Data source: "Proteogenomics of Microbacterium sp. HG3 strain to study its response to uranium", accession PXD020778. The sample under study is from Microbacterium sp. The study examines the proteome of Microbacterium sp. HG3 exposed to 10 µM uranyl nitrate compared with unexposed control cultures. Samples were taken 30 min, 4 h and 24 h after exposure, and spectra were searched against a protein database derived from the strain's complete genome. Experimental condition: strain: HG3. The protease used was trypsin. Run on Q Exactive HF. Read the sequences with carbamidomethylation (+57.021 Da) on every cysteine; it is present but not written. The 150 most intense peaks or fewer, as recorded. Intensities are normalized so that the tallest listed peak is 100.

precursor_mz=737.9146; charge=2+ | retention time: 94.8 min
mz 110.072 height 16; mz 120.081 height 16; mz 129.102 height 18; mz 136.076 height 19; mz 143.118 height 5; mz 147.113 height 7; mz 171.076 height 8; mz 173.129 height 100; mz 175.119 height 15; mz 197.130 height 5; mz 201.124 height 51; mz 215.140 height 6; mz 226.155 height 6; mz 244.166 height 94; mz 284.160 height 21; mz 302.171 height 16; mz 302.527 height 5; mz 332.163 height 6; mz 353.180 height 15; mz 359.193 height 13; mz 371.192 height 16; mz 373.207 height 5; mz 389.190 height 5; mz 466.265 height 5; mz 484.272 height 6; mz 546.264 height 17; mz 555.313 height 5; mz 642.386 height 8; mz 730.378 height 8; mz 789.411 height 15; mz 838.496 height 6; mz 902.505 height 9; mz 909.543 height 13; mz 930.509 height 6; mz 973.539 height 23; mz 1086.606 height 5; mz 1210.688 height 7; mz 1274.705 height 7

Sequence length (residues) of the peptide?
It has 14 residues.

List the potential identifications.
  SITSLAIM(+15.99)GLLDPK (prob. 99%)

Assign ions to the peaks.
  173.129 a(2)
  244.166 y(2)
  201.124 b(2)
  973.539 y(9)
  284.160 b(3)-H2O
  129.102 y(1)-H2O
  371.192 b(4)-H2O
  302.171 b(3)
  789.411 y(7)
  359.193 y(3)
  909.543 y(9)-CH4SO
  902.505 y(8)
  642.386 y(6)
  1274.705 y(12)
  147.113 y(1)
  332.163 int(AIM(+15.99))
  484.272 b(5)-H2O
  226.155 y(2)-H2O
  215.140 int(IT)
  373.207 int(TSLA)
  555.313 b(6)-H2O
  197.130 int(IT-H2O)

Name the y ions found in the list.
y1, y2, y3, y6, y7, y8, y9 and y12.

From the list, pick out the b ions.
b2 and b3.

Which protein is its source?
Dipeptide/oligopeptide/nickel ABC transporter permease/ATP-binding protein (PWF71_17070, A0AAJ6AN52, Microbacterium maritypicum), residues 410 to 423 (shared; other genes: 2).